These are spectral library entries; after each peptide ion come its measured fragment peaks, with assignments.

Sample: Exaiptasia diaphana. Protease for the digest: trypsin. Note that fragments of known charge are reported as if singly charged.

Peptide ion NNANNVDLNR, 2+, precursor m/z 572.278
<pre>
110.071:3
112.051:13
126.031:3
129.102:10
136.062:11
150.077:3
167.045:3
175.119:10 (y1)
178.298:4
184.072:19
186.087:4 (internal NA)
195.040:7
201.098:3 (a2)
212.067:23 (b2-NH3)
229.093:49 (b2)
229.104:3
230.078:2
252.063:3
266.077:9
275.125:3
283.104:16 (b3-NH3)
289.162:12 (y2)
297.167:8
300.130:25 (b3)
330.677:2
348.070:2
395.144:3
397.147:3 (b4-NH3)
402.246:29 (y3)
466.196:2
485.284:2
494.165:3
499.265:3 (y4-H2O)
511.190:3 (b5-NH3)
514.742:2
517.273:71 (y4)
522.759:2
555.251:12
563.291:2
567.774:2
610.258:3 (b6-NH3)
616.342:30 (y5)
651.358:12
660.349:9
713.362:4 (y6-NH3)
730.383:42 (y6)
757.400:4
826.421:3 (y7-H2O)
827.405:11 (y7-NH3)
844.426:100 (y7)
855.399:2 (b8)
898.440:6 (y8-NH3)
915.463:91 (y8)
947.520:17
1039.491:10
1040.479:22
1045.498:36
1045.592:54
1092.475:14
1126.527:5
1133.532:3
1143.474:23
1143.569:26
1336.616:12
</pre>
Certainty: very high

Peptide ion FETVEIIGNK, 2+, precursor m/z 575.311
<pre>
110.051:2
110.072:5
112.051:3
117.610:2
117.932:2
120.081:100 (imm(F))
126.055:2
129.103:31 (y1-H2O)
130.087:3 (y1-NH3)
136.076:6
143.081:3
147.113:5 (y1)
157.134:5
173.129:17 (internal TV-CO)
175.119:3
186.092:6
201.124:6 (internal TV)
215.140:4
226.118:4
229.119:5 (internal VE)
230.078:25
244.129:2 (y2-NH3)
249.124:48 (a2)
261.156:14 (y2)
268.261:2
277.119:21 (b2)
283.141:5
318.178:21 (y3)
330.167:22 (internal ETV)
342.202:3 (internal VEI)
343.163:5
360.154:5 (b3-H2O)
398.522:2
413.921:2
431.261:23 (y4)
499.747:2
513.281:3
544.346:5 (y5)
559.211:2
673.390:6 (y6)
772.459:3 (y7)
866.421:3
873.503:12 (y8)
942.162:2
1074.423:3
</pre>
Certainty: very high